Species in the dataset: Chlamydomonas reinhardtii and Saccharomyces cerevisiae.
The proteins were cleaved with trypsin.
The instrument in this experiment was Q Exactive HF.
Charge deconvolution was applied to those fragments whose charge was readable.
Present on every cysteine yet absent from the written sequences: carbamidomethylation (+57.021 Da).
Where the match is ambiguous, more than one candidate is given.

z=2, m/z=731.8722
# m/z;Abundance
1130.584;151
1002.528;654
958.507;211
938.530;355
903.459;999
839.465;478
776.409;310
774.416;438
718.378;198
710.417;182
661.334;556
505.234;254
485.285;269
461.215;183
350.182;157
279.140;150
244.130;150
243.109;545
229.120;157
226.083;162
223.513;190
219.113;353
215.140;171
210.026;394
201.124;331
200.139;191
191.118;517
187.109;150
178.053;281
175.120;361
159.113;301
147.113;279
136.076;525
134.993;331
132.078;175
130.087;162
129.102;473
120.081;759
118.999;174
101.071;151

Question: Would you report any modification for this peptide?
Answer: Yes, the following: oxidation on M11.

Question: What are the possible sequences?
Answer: AFNQVEIRPEM(ox)L, probability 0.98

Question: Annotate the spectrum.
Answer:
imm. Q 101.071
imm. F 120.081
a2 191.118
internal VE-CO 201.124
y2-CH4SO 215.140
b2 219.113
internal VE 229.120
internal NQ 243.109
y2 279.140
b4 461.215
y4 505.234
y5 661.334
y6-CH4SO 710.417
y6 774.416
y7-CH4SO 839.465
y7 903.459
y8-CH4SO 938.530
b8 958.507
y8 1002.528
y9 1130.584